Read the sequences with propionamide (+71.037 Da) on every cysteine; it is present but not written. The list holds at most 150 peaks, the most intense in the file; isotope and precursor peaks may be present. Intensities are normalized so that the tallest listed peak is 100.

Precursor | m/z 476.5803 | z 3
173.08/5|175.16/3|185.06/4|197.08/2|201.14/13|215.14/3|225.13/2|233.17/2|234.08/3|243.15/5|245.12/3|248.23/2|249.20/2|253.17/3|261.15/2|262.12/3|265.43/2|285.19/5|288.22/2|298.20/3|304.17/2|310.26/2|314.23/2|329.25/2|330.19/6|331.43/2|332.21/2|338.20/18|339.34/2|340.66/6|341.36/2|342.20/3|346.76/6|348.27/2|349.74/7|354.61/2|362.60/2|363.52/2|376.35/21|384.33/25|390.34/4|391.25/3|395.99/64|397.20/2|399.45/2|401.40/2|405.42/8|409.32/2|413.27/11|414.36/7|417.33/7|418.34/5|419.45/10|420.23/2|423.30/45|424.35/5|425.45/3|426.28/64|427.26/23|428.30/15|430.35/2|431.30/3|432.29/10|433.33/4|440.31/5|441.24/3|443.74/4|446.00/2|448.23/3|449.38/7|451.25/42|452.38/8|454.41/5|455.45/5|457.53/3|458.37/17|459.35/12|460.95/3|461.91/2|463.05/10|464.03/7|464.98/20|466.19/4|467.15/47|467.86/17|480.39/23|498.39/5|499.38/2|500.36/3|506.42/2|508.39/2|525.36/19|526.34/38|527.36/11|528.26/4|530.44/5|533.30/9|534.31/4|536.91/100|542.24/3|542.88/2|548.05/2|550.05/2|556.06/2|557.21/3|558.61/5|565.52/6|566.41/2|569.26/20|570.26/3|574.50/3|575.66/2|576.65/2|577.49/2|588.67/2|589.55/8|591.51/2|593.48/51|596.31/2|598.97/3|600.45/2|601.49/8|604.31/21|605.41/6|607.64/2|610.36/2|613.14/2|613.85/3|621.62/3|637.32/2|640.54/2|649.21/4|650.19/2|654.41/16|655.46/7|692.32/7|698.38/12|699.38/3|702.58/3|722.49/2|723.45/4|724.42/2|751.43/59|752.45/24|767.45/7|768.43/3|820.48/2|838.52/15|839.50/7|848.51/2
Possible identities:
1. EILINFEHQER, probability 0.99
Modified residues: none; Formula: C63H98N18O20; Calculated monoisotopic mass: 1426.7205 Da; Intensity explained: 32%; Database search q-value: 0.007; Residues whose order the peaks leave open: E1-I2
Peaks accounted for:
ion	m/z
y1	175.16
b2	243.15
y2	304.17
b3-H2O	338.20
y9³⁺	395.99
y6²⁺	423.30
y3	432.29
y3 13C	433.33
b4-H2O	451.25
b4-H2O 13C	452.38
y7²⁺	480.39
y8²⁺	536.91
y4	569.26
y4 13C	570.26
y9²⁺	593.48
y5	698.38
y5 13C	699.38

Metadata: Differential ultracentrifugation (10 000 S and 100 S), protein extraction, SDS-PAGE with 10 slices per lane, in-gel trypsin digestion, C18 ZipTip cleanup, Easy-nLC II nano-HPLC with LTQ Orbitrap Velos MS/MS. Experimental condition: run type: fraction series; organism: Methanosaeta and Candidatus Velamenicoccus archaeovorus (enrichment culture); material: cells; medium: methanogenic medium with limonene as carbon source; extract: 10 000 S pellet (10kS cells); fraction: gel slice 02. The protease used was trypsin. The mass spectrometer used was LTQ Orbitrap Velos, with CID as the fragmentation method. Fragment tolerance: 0.5 m/z.